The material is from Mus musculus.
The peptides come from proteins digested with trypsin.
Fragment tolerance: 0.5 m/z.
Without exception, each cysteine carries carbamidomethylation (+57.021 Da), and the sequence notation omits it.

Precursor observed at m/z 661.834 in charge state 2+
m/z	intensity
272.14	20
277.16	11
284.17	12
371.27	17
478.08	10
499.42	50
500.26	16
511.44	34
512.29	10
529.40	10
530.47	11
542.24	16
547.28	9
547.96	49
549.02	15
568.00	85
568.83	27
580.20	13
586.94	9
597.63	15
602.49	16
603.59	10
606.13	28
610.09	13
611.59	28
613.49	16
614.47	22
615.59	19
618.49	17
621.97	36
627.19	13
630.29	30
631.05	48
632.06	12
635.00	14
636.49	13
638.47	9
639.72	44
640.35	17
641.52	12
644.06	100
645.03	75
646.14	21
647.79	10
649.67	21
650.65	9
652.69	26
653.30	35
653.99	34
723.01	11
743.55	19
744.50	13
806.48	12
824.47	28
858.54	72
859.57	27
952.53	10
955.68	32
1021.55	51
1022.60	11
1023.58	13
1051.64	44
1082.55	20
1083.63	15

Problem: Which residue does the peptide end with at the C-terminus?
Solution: R (arginine).

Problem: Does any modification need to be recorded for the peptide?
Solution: None.

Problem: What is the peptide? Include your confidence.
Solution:
* TSLYDEDKVPR (near certain)

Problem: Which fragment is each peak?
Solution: y(2) = 272.14, y(3) = 371.27, y(4) = 499.42, y(5) = 614.47, y(6) = 743.55, y(7) = 858.54, y(8) = 1021.55, y(8)(2+) = 511.44, y(9)(2+) = 568.00, y(10)(2+) = 611.59, b(7) = 824.47, b(8) = 952.53, b(9) = 1051.64, b(3)-18 = 284.17, b(7)-18 = 806.48, p-18(2+) = 653.30, y(4)+i = 500.26, y(7)+i = 859.57, y(8)+i = 1022.60

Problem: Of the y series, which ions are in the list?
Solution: y2, y3, y4, y5, y6, y7, y8, y9 and y10.